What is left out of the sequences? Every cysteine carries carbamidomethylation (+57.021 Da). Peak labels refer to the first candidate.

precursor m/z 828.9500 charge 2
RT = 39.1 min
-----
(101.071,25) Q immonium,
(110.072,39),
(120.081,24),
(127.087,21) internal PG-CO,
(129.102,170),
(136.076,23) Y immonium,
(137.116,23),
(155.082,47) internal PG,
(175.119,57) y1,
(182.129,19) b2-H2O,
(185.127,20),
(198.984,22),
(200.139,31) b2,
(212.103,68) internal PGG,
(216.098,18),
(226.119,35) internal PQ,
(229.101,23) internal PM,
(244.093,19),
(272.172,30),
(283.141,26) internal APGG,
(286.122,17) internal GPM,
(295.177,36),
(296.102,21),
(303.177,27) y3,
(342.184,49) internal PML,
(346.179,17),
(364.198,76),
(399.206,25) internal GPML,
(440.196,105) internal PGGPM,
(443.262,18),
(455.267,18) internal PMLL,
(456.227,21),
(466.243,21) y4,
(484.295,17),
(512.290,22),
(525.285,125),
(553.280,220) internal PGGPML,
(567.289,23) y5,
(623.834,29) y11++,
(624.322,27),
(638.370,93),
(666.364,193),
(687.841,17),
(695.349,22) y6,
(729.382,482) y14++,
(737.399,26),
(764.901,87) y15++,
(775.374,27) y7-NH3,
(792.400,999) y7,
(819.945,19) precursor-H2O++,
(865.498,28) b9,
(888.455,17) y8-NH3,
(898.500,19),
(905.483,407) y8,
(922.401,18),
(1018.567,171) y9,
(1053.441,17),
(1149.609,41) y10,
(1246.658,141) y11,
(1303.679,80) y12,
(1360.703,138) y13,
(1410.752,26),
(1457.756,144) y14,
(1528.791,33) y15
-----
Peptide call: KAPGGPMLLPQTYGAR
ID confidence: secure
Precursor error: +2.2 ppm | Share of listed intensity explained: 76% | Backbone bonds with an ion: 14 of 15 | Source protein: Spliceosome associated factor 3, U4/U6 recycling protein (SART3, Q15020) | Order taken from the database: G14-A15

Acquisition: Species: Homo sapiens. Recorded for this sample: strain: HEK293; material: cells; extract: total proteome; method: SILAC labelling; fraction: 04. Peptides were produced with trypsin as the protease. For these spectra the fragmentation method was HCD.